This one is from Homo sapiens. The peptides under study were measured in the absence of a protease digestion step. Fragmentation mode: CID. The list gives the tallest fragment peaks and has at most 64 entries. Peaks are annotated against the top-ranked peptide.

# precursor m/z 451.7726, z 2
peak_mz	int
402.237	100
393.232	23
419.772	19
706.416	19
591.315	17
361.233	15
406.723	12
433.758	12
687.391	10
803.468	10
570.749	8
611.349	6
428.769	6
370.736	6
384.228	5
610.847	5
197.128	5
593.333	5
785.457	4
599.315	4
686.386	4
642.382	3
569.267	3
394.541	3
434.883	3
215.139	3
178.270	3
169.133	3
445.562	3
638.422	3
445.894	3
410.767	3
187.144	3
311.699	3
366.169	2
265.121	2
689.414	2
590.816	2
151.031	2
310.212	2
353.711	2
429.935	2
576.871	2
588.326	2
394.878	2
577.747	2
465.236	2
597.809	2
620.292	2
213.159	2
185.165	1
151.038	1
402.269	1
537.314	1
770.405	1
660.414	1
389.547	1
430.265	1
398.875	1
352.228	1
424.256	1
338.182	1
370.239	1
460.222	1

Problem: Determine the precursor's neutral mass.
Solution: First m/z − 1.00728, then × 2: 901.531 Da.

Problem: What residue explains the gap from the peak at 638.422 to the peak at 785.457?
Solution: Spacing 147.035 -> methionine (M) with oxidation, residue mass 147.035.

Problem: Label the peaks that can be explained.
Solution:
265.121	y2 +M[+15.9949]V
366.169	y3 +T
465.236	y4 +V
593.333	y5 +K
706.416	y6 +L
353.711	y6++
803.468	y7 +P
402.237	y7++
197.128	b2 +VP
310.212	b3 +L
638.422	b6 +KVT
785.457	b7 +M[+15.9949]
393.232	b7++
370.239	y7-CH4SO++
384.228	b7-H2O++
169.133	a2
419.772	precursor-CH4SO++
686.386	int(PLKVTM[+15.9949])

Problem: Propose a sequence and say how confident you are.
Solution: VPLKVTM[+15.9949]V
Probability: 99%

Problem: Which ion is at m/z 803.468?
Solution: The signal at m/z 803.468 is annotated y7: the last 7 residues (PLKVTMV), charge 1+.

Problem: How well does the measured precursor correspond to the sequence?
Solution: Error in ppm: 0.0 (calculated m/z 451.7726).